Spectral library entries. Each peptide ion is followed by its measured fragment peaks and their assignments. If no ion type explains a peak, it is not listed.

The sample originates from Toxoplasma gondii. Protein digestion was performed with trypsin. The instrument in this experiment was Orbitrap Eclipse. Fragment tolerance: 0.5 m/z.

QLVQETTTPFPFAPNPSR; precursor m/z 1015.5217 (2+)
175.11  46 [y1]
324.21  130 [b3-NH3]
341.19  102 [b3 or y3-H2O]
359.20  164 [y3]
360.18  40 [y3 isotope]
452.31  170 [b4-NH3]
453.27  54 [b4-NH3 isotope]
456.35  24 [y4-NH3]
553.41  24 [y5-NH3]
570.37  472 [y5]
571.39  110 [y5 isotope]
581.32  250 [b5-NH3]
582.26  87 [b5-NH3 isotope]
615.87  32 [y11++]
624.35  21 [y6-NH3]
641.43  195 [y6]
642.46  71 [y6 isotope]
682.44  153 [b6-NH3]
683.43  71 [b6-NH3 isotope]
771.51  23 [y7-NH3]
788.53  37 [y7]
885.56  487 [y8]
886.54  209 [y8 isotope]
980.67  33 [b9-H2O]
1032.62  40 [y9]
1033.58  30 [y9 isotope]
1112.70  26 [y10-NH3]
1129.69  1000 [y10]
1130.73  707 [y10 isotope]
1230.74  224 [y11]
1231.76  192 [y11 isotope]
1331.79  185 [y12]
1332.82  129 [y12 isotope]
1432.85  156 [y13]
1433.85  106 [y13 isotope]
1561.92  45 [y14]
How sure: secure

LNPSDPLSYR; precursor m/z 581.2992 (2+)
136.16  35 [imm. Y]
175.14  49 [y1]
200.17  61 [a2]
211.15  170 [b2-NH3]
228.17  225 [b2]
338.30  24 [y2]
425.19  44 [y3]
467.90  1000 [y8++]
510.32  26 [b5-NH3]
538.29  33 [y4]
635.43  953 [y5]
636.42  222 [y5 isotope]
750.50  176 [y6]
751.51  66 [y6 isotope]
819.53  33 [y7-H2O]
837.56  241 [y7]
838.49  78 [y7 isotope]
916.61  27 [y8-H2O]
917.47  30 [y8-NH3]
934.59  671 [y8]
935.60  352 [y8 isotope]
1048.61  32 [y9]
How sure: secure

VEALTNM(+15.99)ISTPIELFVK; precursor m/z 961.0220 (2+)
120.11  210 [imm. F]
129.09  230 [y1-H2O]
147.18  249 [y1]
201.19  428 [a2]
229.12  532 [b2]
246.27  275 [y2]
300.17  925 [b3]
385.29  356 [a4]
393.29  444 [y3]
413.22  394 [b4]
506.37  278 [y4]
514.28  226 [b5]
635.62  414 [y5]
754.91  235 [y13++]
775.44  274 [b7]
845.65  777 [y7]
911.54  208 [y16++]
946.65  621 [y8]
947.72  354 [y8 isotope]
952.23  404 [precursor-H2O++]
1033.64  1000 [y9]
1146.78  521 [y10]
1147.84  396 [y10 isotope]
1508.96  260 [y13]
How sure: secure

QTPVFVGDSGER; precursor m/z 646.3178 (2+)
101.04  65 [a1]
120.12  81 [imm. F]
157.14  141 [y1-H2O]
175.15  169 [y1]
202.16  118 [a2]
212.07  184 [b2-H2O]
230.09  171 [b2]
344.27  132 [y3-NH3]
409.30  188 [b4-NH3]
430.20  83 [y4-H2O]
448.21  245 [y4]
449.16  71 [y4 isotope]
531.82  339 [y10++]
620.29  664 [y6]
621.26  190 [y6 isotope]
637.23  125 [precursor-H2O++]
719.38  363 [y7]
866.47  644 [y8]
867.49  224 [y8 isotope]
965.57  64 [y9]
1062.60  1000 [y10]
1063.54  589 [y10 isotope]
How sure: secure

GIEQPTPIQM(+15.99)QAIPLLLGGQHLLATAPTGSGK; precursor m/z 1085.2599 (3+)
143.11  271 [a2]
171.12  304 [b2]
300.13  223 [b3]
428.25  140 [b4]
546.33  406 [y6]
547.25  170 [y6 isotope]
718.44  159 [y8]
754.71  122 [y16++]
789.32  315 [y9]
873.92  126 [b16++]
877.19  798 [y26+++]
902.49  272 [y10]
916.37  1000 [y19++]
943.28  733 [y28+++]
972.75  152 [y20++]
987.79  144 [b19++]
1042.69  149 [b20-H2O++]
1145.77  140 [y23++]
1152.49  159 [y12]
1315.12  453 [y26++]
1394.70  248 [y15]
1414.28  523 [y28++]
1831.15  280 [y19]
1832.21  220 [y19 isotope]
How sure: secure